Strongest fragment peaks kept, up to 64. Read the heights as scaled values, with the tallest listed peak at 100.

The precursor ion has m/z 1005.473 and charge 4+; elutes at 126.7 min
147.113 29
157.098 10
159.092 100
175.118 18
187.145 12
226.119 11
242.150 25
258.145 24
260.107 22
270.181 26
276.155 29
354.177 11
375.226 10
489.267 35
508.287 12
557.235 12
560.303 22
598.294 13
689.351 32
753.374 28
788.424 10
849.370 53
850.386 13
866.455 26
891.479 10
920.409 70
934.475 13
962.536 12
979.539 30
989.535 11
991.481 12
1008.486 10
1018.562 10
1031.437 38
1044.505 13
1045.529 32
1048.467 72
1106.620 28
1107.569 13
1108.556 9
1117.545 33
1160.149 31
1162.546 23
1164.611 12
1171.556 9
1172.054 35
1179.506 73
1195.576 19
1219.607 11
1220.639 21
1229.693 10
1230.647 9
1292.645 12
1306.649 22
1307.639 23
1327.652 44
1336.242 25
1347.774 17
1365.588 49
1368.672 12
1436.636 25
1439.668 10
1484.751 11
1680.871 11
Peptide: LGSHLNMLLGQYHQFQNSADSLQAWMQAC[Carbamidomethyl]EANVEK
Confidence: almost certain
Formula: C173H264N50O55S3
Monoisotopic mass: 4017.8560 Da
Taxon: Homo sapiens
Peak annotations:
147.11 → y1
276.16 → y2
375.23 → y3
489.27 → y4
560.30 → y5
689.35 → y6
849.37 → y7
920.41 → y8
1048.47 → y9
1179.51 → y10
1365.59 → y11
1436.64 → y12
258.15 → b3
508.29 → b5
753.37 → b7
866.46 → b8
979.54 → b9
1164.61 → b11
934.48 → b16^2+
991.48 → b17^2+
1171.56 → b21^2+
1327.65 → b24^2+
1031.44 → y9-NH3
1018.56 → b10-H2O
1162.55 → b21-H2O^2+
242.15 → internal-LQ
260.11 → internal-MQ
159.09 → imm. W

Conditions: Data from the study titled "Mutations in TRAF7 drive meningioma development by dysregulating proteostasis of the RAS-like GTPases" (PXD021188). Organism: Homo sapiens. The study asks how loss of the E3 ubiquitin ligase TRAF7, mutated in meningioma, rewires the proteome of primary meningeal cells. These shotgun proteome runs likely compare TRAF7 knockdown (shTRAF7) with GFP control knockdown (shGFP), in triplicate. The sample: material: primary meningeal cells; extract: tryptic digest, total proteome. Digestion was done with trypsin. Instrument = Q Exactive HF.